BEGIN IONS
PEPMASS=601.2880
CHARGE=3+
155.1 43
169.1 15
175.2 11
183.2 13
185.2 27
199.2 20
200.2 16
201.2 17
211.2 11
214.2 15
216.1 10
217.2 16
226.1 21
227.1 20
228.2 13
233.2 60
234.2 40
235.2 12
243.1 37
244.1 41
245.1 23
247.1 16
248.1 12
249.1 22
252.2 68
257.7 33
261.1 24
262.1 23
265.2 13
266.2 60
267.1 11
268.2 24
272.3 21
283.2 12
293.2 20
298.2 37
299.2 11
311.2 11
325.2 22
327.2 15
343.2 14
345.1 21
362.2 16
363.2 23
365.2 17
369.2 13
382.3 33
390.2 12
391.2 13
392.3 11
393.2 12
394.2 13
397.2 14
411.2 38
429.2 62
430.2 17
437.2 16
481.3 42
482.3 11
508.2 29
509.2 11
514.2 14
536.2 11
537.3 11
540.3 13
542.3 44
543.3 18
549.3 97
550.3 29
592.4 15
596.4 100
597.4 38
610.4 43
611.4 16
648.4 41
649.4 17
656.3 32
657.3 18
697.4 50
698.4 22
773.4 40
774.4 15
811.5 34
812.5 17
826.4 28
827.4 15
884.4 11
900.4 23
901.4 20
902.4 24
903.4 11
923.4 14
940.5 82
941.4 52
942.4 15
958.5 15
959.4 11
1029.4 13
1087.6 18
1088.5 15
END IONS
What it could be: {"HQYINEDEYEVNLK[Label:13C(6)15N(2)]": "99%"}
Formula: C73[13C]6H116N18[15N]2O28 | Theoretical neutral mass: 1800.8410 Da | Bonds covered: 12 of 13 | Protein: Ubiquitin carboxyl-terminal hydrolase 7 (USP7, Q93009) | Protein positions: 1048-1061 | Taxon: Homo sapiens | Neutral mass: 1800.842 Da | Stretches of unproven order: H1-Q2
Annotation: y(1) at 155.1, b(2)-NH3 at 249.1, b(2) at 266.2, y(2) at 268.2, y(3)-NH3 at 365.2, y(3) at 382.3, b(6) 2+ at 393.2, b(3)-H2O at 411.2, b(3) at 429.2, b(3) M+1 at 430.2, y(4) at 481.3, y(4) M+1 at 482.3, b(4) at 542.3, b(4) M+1 at 543.3, y(5)-H2O at 592.4, y(5) at 610.4, y(5) M+1 at 611.4, b(5) at 656.3, b(5) M+1 at 657.3, y(6) at 773.4, y(6) M+1 at 774.4, b(7) at 900.4, y(7) at 902.4, y(7) M+1 at 903.4, b(8) at 1029.4

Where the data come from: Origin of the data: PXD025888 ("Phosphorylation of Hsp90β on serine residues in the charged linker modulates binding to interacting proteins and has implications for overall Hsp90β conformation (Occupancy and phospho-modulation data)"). The sample analysed here came from Homo sapiens. The spectra were recorded on Orbitrap Fusion. MS2 resolution: low (0.5 m/z tolerance).